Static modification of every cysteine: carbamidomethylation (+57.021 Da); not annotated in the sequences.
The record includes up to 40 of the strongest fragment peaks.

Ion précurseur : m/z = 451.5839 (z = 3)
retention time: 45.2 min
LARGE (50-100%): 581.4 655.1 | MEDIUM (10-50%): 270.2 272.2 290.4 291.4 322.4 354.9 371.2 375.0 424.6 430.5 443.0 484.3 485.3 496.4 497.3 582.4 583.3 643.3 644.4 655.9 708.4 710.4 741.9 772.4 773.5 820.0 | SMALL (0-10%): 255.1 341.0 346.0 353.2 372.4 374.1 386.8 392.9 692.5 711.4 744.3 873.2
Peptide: RLPEM[+15.9949]EPLVPR - 99%
Formula: C59H101N17O17S; Theoretical neutral mass: 1351.7282 Da; Precursor mass error: +1.2 ppm; Matched intensity: 60%; Bond coverage: 7 of 10; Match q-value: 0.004; Protein match: Pericentriolar material 1 protein (PCM1, Q15154); Protein's organism: Homo sapiens; Neutral mass: 1351.730 Da; Stretches of unproven order: R1-L2, P3-E4, P10-R11
Interpreted peaks: y5 at 581.4, b4 at 496.4, y5 isotope at 582.4, y5++ at 291.4, b6 at 772.4, y4 at 484.3, b5 at 643.3, b2 at 270.2, y6 at 710.4, y3 at 371.2, y2 at 272.2, b4 isotope at 497.3, b5++ at 322.4, b6 isotope at 773.5, b6++ at 386.8, y6 isotope at 711.4, a6 at 744.3, y3-H2O at 353.2, y6-H2O at 692.5, y2-NH3 at 255.1

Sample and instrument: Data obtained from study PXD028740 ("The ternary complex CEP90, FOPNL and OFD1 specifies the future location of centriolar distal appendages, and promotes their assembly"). Origin (species): Homo sapiens. Sample details: strain: HEK293 Flp-In T-REx; material: centrosome-nucleus complexes; extract: streptavidin pull-down (BioID). The protease used was trypsin. The mass spectrometer used was Orbitrap Fusion, with CID as the fragmentation method. Fragment m/z values are accurate only to about 0.5.